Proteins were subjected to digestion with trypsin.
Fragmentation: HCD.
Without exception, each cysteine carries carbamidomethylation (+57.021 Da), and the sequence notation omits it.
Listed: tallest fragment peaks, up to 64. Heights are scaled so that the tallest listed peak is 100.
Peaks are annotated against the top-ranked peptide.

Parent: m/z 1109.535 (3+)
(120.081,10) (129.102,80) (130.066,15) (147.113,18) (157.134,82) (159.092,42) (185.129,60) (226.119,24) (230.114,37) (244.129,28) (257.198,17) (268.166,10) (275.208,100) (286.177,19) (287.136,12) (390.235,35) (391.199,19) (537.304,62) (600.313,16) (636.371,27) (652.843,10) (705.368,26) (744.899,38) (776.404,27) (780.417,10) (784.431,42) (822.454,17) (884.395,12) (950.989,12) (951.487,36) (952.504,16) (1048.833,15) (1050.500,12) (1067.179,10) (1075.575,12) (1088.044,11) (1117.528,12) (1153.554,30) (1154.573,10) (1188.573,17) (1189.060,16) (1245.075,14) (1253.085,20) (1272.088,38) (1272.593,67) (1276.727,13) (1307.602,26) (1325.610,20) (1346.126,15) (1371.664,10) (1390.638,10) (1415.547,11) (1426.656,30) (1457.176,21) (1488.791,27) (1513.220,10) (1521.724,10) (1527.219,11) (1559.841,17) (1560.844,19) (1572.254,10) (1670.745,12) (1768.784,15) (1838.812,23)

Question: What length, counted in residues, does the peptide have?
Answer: Peptide length = 31 residues.

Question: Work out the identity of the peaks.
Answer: imm F 120.081, y1-H2O+ 129.102, y1+ 147.113, a2+ 157.134, imm W 159.092, b2+ 185.129, internal TQ 230.114, internal DK 244.129, y2-H2O+ 257.198, b3-H2O+ 268.166, y2+ 275.208, b3+ 286.177, internal TQG 287.136, y3+ 390.235, internal FDK 391.199, y4+ 537.304, y5+ 636.371, b15++ 744.899, b16++ 780.417, b8+ 784.431, y6+ 822.454, y15++ 884.395, b19++ 950.989, y7+ 951.487, b10+ 952.504, y9+ 1153.554, b24++ 1188.573, b25++ 1253.085, y23++ 1272.088, y23++ iso1 1272.593, b13+ 1276.727, y24++ 1307.602, y11+ 1325.610, b26++ 1346.126, y25++ 1371.664, y12+ 1426.656, y27++ 1457.176, b15+ 1488.791, b16+ 1559.841, b16+ iso1 1560.844, y14+ 1670.745, y16+ 1838.812

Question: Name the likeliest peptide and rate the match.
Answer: AITQGNKAPARPAPDAPEDTGDSDEWVFDKK
Reliability: confident